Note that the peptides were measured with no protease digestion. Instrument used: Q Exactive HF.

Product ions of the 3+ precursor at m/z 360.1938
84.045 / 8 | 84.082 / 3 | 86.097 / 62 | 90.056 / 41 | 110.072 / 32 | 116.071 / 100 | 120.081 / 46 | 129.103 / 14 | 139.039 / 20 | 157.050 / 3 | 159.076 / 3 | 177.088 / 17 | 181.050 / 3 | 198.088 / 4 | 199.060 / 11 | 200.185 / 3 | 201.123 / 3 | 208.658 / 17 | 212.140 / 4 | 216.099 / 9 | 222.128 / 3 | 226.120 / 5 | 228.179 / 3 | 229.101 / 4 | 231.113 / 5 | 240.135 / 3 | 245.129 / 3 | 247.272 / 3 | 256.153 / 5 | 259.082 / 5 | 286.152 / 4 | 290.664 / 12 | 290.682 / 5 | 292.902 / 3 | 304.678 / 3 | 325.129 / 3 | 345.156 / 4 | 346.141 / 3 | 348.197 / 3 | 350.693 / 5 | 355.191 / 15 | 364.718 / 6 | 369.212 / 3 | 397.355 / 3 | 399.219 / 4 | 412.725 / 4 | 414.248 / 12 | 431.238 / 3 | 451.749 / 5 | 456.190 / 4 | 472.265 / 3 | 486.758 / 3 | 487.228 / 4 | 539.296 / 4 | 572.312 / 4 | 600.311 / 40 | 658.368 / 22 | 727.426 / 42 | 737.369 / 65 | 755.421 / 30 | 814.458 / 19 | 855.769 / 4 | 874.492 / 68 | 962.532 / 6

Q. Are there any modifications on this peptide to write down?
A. None to report.

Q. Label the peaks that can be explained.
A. y1 +A 90.056, y2 +S 177.088, b2 +RE 286.152, b3 +K 414.248, b4 2+ +P 256.153, b5 2+ +P 304.678, b6 +F 755.421, b7 2+ +F 451.749, y2-H2O 159.076, b6-H2O 2+ 369.212, b8-NH3 2+ 486.758, a6 727.426, immonium E-H2O 84.045, immonium K-NH3 84.082, immonium F 120.081

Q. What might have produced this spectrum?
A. REKPPFFSA - confident

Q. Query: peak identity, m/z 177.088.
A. At m/z 177.088: y2, corresponding to the last 2 residues (SA), charge 1+.

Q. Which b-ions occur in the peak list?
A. b2, b3, b4, b5, b6 and b7.